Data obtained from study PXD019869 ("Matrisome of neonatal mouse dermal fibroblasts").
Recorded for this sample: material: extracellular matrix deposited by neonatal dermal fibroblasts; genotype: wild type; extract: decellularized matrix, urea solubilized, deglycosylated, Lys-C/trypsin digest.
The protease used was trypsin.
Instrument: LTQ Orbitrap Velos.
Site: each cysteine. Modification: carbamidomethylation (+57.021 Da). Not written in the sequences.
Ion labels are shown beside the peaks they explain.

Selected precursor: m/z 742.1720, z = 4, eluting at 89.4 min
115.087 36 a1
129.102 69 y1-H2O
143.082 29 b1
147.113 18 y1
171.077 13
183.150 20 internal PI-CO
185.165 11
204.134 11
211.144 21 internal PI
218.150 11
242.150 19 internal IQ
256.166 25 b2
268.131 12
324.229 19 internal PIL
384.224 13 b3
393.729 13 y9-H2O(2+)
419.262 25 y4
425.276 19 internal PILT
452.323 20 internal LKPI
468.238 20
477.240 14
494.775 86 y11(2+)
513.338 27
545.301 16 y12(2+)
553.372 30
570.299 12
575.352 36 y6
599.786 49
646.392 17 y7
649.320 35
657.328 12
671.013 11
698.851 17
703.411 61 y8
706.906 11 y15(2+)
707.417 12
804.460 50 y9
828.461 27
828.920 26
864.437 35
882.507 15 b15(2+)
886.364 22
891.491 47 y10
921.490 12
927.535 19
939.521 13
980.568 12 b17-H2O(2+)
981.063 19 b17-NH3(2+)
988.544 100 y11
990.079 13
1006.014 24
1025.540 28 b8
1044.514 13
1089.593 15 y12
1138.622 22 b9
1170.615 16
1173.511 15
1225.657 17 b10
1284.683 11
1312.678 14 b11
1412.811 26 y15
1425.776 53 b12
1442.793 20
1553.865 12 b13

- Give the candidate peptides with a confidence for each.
  [+43.0058]-VIQLNREELSSLKPILTPSTGAGVGSKK - very likely, 85%

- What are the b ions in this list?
  b1, b2, b3, b8, b9, b10, b11, b12, b13 and b15.

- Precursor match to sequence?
  Theoretical m/z 742.1725; mass error -0.6 ppm.

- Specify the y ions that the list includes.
  y1, y4, y6, y7, y8, y9, y10, y11, y12 and y15.

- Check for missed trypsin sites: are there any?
  2 in total, after R6 and K27.